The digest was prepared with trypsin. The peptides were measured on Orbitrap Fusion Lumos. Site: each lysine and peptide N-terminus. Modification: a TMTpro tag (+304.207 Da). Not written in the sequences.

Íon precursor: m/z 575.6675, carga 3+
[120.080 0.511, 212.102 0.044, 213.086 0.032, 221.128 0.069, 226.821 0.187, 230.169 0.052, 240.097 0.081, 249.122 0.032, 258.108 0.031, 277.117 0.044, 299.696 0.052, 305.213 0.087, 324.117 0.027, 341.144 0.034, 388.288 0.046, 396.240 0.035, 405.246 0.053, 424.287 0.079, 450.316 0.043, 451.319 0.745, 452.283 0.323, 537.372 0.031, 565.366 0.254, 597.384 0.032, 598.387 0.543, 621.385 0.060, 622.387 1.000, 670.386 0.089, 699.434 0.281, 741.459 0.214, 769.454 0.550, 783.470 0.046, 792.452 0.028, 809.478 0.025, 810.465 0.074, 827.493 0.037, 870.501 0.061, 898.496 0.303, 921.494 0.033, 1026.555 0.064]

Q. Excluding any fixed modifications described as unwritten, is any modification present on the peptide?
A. No reportable modification.

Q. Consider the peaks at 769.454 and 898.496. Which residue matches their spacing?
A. The gap is 129.042, which matches glutamate (E), residue mass 129.043.

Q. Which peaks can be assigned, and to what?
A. 451.319 -> y1 +K | 598.387 -> y2 +F | 299.696 -> y2²⁺ | 699.434 -> y3 +T | 827.493 -> y4 +Q | 452.283 -> b1 +F | 565.366 -> b2 +L | 622.387 -> b3 +G | 769.454 -> b4 +F | 898.496 -> b5 +E | 1026.555 -> b6 +Q | 809.478 -> y4-H2O | 810.465 -> y4-NH3 | 405.246 -> y4-H2O²⁺ | 424.287 -> a1 | 537.372 -> a2 | 741.459 -> a4 | 870.501 -> a5 | 221.128 -> internal-TF-CO | 240.097 -> internal-EQ-H2O | 249.122 -> internal-TF | 258.108 -> internal-EQ | 277.117 -> internal-FE | 120.080 -> immonium F | 305.213 -> cleaved tag

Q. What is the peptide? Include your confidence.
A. FLGFEQTFK - 99%